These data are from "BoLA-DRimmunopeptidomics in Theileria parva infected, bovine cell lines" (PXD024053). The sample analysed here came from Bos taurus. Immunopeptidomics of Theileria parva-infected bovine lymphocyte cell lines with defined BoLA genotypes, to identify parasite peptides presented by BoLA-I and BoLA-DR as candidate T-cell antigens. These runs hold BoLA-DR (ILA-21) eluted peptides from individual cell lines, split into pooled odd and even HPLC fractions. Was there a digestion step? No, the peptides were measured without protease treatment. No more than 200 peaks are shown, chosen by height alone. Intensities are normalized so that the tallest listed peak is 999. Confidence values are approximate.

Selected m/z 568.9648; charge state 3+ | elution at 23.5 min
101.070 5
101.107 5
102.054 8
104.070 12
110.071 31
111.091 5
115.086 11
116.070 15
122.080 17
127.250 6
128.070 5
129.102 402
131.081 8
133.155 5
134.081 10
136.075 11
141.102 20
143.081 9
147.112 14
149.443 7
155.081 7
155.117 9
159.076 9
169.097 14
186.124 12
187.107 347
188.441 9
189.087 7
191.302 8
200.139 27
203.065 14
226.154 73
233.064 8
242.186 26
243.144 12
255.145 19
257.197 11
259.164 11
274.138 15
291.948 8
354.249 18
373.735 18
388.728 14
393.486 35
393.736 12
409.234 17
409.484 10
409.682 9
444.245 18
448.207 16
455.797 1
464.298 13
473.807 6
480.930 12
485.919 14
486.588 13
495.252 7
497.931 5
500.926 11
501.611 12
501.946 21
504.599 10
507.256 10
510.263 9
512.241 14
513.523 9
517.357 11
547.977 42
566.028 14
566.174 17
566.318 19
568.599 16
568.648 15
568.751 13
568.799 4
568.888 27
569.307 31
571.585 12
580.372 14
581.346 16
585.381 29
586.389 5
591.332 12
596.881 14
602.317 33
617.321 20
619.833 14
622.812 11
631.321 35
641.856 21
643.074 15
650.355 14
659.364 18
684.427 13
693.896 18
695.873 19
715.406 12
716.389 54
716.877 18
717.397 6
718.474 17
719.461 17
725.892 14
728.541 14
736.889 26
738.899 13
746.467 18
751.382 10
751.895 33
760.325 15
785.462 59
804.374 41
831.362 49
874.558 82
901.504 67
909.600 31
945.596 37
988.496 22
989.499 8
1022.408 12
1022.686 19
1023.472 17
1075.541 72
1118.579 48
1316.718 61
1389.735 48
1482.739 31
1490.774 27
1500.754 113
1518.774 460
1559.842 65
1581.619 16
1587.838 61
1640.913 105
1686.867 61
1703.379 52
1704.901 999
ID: SDLKSASDGKVKNTSPA [99%]
Modified residues: none; Formula: C70H121N21O28; Theoretical neutral mass: 1703.8690 Da; Mass error: +2.1 ppm; Observed mass: 1703.873 Da; Order taken from the database: S1-D2, S5-A6, S7-D8, G9-K10, K12-T14, P16-A17
Fragment matches:
187.107	y2
274.138	y3
617.321	y6
716.389	y7
901.504	y9
631.321	y13 2+
1389.735	y14
501.611	y15 3+
203.065	b2
444.245	b4
602.317	b6
804.374	b8
495.252	b10 2+
1518.774	b15
169.097	y2-H2O
622.812	y13-NH3 2+
1500.754	b15-H2O
751.382	b15-NH3 2+
1490.774	a15
101.107	K immonium
501.946	y15 3+ M+1
717.397	y7 M+1